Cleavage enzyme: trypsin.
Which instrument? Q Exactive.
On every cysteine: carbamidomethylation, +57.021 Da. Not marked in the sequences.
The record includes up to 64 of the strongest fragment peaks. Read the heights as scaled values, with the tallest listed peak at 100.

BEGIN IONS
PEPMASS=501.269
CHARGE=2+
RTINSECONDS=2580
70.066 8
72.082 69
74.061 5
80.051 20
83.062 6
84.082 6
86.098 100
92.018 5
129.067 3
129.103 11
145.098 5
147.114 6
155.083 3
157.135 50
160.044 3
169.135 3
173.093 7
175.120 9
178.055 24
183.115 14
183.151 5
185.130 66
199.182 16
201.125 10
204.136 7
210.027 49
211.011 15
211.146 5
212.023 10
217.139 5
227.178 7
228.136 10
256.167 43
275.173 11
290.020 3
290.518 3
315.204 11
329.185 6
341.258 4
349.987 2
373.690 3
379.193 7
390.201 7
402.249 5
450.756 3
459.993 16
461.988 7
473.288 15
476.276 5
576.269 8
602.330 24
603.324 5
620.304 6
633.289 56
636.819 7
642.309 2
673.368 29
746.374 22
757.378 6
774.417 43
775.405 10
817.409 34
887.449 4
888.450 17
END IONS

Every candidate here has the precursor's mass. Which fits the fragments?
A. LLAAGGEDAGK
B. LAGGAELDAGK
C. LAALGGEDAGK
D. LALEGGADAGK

C, sequence LAALGGEDAGK.

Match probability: 0.99
Fragment annotation: [(147.114, "y1"), (204.136, "y2"), (275.173, "y3"), (390.201, "y4"), (576.269, "y6"), (633.289, "y7"), (746.374, "y8"), (373.690, "y8²⁺"), (817.409, "y9"), (888.450, "y10"), (185.130, "b2"), (256.167, "b3"), (129.103, "y1-H2O"), (157.135, "a2"), (129.067, "internal AG"), (228.136, "internal LGG"), (84.082, "Imm-K-NH3"), (86.098, "Imm-L/I")]